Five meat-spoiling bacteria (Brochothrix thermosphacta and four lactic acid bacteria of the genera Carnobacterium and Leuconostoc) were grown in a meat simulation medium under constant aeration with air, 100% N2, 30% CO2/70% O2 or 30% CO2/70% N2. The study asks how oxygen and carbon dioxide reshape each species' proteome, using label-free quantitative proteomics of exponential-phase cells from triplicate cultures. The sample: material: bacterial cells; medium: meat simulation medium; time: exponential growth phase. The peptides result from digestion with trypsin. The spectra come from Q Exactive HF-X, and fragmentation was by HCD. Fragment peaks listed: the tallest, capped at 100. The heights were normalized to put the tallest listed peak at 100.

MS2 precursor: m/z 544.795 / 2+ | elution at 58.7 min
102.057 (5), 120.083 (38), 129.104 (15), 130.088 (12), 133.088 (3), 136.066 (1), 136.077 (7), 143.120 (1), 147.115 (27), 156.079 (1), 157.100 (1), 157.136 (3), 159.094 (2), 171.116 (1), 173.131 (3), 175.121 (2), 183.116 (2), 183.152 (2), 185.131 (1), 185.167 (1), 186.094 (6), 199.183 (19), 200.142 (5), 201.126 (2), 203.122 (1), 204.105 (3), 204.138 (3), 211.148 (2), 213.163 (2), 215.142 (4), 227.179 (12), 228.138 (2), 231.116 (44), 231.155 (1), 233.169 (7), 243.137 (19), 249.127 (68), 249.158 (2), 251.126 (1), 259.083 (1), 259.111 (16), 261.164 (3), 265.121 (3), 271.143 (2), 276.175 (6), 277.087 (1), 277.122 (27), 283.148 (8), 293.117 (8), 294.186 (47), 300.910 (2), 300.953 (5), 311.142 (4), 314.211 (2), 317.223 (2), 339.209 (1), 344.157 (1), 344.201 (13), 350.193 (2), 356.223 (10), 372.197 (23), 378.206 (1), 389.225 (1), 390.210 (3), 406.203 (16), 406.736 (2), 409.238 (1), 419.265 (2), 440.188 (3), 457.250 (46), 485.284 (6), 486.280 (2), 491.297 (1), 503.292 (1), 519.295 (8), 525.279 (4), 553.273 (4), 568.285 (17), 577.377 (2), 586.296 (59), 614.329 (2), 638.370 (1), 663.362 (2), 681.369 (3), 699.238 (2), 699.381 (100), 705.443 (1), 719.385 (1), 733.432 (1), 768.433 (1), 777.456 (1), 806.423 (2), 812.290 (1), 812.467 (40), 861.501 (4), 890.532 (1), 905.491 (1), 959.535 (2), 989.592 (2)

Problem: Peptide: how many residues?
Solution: Length: 8 residues.

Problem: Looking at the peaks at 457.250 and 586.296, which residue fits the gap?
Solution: It works out to 129.046, which fits glutamate (E) (residue mass 129.043).

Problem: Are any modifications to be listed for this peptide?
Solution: Nope.

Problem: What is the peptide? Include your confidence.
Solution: EFILEYFK
Match confidence: confident
Could also be: n/a

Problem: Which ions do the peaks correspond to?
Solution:
a1 102.057
imm. F 120.083
y1-18 129.104
y1-17 130.088
imm. Y 136.077
y1 147.115
int(IL-28) 199.183
int(LE-28) 215.142
int(IL) 227.179
int(FI-28) 233.169
int(LE) 243.137
a2 249.127
b2-18 259.111
int(FI) 261.164
int(EY-28) 265.121
y2-18 276.175
b2 277.122
int(YF-28) 283.148
int(EY) 293.117
y2 294.186
int(YF) 311.142
y5^2+ 350.193
int(ILE) 356.223
b3-18 372.197
b3 390.210
int(LEY) 406.203
y6^2+ 406.736
int(EYF) 440.188
y3 457.250
b4-18 485.284
b4 503.292
int(LEYF) 553.273
y4-18 568.285
y4 586.296
b5-18 614.329
y5-18 681.369
y5 699.381
y6 812.467
y7 959.535

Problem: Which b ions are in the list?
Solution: b2, b3 and b4.

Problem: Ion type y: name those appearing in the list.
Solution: y1, y2, y3, y4, y5, y6 and y7.

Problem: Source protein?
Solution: Transcriptional regulator ZurR (zur, A0A1D2K7K0, Brochothrix thermosphacta), residues 24 to 31.